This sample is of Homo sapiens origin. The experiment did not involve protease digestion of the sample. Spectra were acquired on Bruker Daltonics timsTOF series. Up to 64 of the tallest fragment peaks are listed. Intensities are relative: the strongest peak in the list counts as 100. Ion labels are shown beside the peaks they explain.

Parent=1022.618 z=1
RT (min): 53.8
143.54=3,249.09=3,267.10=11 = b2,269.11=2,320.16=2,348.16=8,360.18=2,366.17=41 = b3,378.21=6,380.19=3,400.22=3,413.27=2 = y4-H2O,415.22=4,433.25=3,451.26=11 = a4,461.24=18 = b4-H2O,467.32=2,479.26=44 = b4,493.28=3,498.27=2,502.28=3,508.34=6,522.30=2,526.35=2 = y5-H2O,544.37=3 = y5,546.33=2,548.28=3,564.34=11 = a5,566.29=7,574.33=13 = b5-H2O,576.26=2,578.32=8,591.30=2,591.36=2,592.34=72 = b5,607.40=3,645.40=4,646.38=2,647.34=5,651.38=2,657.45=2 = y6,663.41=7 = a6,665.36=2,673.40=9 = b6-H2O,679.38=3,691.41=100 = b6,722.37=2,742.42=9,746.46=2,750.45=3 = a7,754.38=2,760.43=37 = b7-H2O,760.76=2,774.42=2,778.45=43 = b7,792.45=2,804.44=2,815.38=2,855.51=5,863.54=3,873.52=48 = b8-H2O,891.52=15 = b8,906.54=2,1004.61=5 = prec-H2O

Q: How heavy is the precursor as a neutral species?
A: Neutral mass = 1 × (m/z − 1.00728) = 1021.611 Da.

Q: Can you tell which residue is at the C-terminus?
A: Leucine or isoleucine, i.e. L/I.

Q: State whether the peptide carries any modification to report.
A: No modifications to list.

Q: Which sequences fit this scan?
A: EHVLLVSIL
ID confidence: 99%
Close rivals: none close

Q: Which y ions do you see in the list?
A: y5 and y6.

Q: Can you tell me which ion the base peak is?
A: The peak at m/z 691.41 belongs to b6, i.e. the first 6 residues (EHVLLV), charge 1+.